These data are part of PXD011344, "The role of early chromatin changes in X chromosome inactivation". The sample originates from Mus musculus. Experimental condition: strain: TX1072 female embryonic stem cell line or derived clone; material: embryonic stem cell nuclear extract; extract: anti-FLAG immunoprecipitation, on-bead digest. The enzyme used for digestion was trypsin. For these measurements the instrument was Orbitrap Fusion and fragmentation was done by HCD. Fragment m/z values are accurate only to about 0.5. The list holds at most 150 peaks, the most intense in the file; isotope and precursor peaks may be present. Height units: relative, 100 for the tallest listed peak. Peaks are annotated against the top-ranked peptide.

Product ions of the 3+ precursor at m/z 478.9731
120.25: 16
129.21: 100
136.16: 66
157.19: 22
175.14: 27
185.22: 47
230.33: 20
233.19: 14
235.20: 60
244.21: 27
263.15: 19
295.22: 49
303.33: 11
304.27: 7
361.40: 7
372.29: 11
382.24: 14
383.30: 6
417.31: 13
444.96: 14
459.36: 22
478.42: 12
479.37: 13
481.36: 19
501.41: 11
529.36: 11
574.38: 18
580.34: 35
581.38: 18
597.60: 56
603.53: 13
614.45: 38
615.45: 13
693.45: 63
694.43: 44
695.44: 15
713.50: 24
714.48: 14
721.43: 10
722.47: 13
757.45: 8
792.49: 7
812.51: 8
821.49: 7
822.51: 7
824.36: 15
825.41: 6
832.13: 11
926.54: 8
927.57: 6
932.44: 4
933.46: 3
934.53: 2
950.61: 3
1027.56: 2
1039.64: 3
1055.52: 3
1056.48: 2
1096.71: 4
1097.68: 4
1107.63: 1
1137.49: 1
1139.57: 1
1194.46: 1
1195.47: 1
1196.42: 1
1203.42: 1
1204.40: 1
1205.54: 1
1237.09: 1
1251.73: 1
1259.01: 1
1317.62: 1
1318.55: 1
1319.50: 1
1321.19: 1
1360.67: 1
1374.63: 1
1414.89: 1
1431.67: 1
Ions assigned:
m/z 244.21: y2 +PK
m/z 372.29: y3 +K
m/z 501.41: y4 +E
m/z 614.45: y5 +L
m/z 713.50: y6 +V
m/z 812.51: y7 +V
m/z 926.54: y8 +N
m/z 1039.64: y9 +L
m/z 1096.71: y10 +G
m/z 597.60: y11^2 +P
m/z 722.47: b7
m/z 821.49: b8 +V
m/z 129.21: y1-H2O
m/z 303.33: b6-H2O^2
m/z 481.36: a5
m/z 615.45: y5 M+1
m/z 714.48: y6 M+1
Interpretation: LKPGLNVVLEKPK, 99%
Calculated mass: 1433.8970 Da
Precursor error: +0.3 ppm
Bond coverage: 10 of 12
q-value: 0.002
Termini: one end was not made by the enzyme
Residues the ladder does not order: L1-K2, P12-K13